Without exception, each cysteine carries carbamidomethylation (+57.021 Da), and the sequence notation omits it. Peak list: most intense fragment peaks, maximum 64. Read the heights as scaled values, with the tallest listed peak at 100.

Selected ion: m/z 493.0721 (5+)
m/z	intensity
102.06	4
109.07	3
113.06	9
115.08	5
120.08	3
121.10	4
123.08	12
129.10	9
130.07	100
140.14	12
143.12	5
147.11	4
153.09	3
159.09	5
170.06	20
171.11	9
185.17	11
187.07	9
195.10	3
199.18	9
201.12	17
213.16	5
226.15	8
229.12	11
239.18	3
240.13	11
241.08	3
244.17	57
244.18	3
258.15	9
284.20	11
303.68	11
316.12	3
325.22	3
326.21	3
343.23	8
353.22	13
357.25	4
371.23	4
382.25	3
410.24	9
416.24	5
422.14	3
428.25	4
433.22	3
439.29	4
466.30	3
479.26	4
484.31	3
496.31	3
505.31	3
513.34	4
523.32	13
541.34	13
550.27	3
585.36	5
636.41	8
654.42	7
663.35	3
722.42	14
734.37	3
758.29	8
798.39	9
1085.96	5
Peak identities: 147.11 y1 | 244.17 y2 | 357.25 y3 | 585.36 y5 | 722.42 y6 | 798.39 y13 2+ | 171.11 b2 | 258.15 b3 | 371.23 b4 | 484.31 b5 | 541.34 b6 | 654.42 b7 | 129.10 y1-H2O | 226.15 y2-H2O | 240.13 b3-H2O | 353.22 b4-H2O | 466.30 b5-H2O | 523.32 b6-H2O | 636.41 b7-H2O | 143.12 a2 | 343.23 a4 | 513.34 a6 | 284.20 int. LIG | 316.12 int. EEG | 479.26 int. HVEI | 102.06 imm E | 159.09 imm W
Matches:
- LGSLIGLIVEEGEDWKHVEIPK	0.99
PTMs: none; Elemental formula: C113H181N27O34; Monoisotopic mass: 2460.3264 Da; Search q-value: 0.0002; Protein: Pyruvate dehydrogenase protein X component, mitochondrial (PDHX, O00330); Location: 124-145; Taxon: Homo sapiens; Neutral mass: 2460.324 Da; Order not fixed by the main ion series: L1-G2, I8-V9, E10-K16, V18-E19

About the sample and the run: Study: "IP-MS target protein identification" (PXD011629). Experimental condition: material: SDS-PAGE gel band of immunoprecipitate; treatment: immunoprecipitation with monoclonal antibody; extract: antibody pull-down, in-gel digest. The sample was digested using trypsin. Fragmentation | HCD.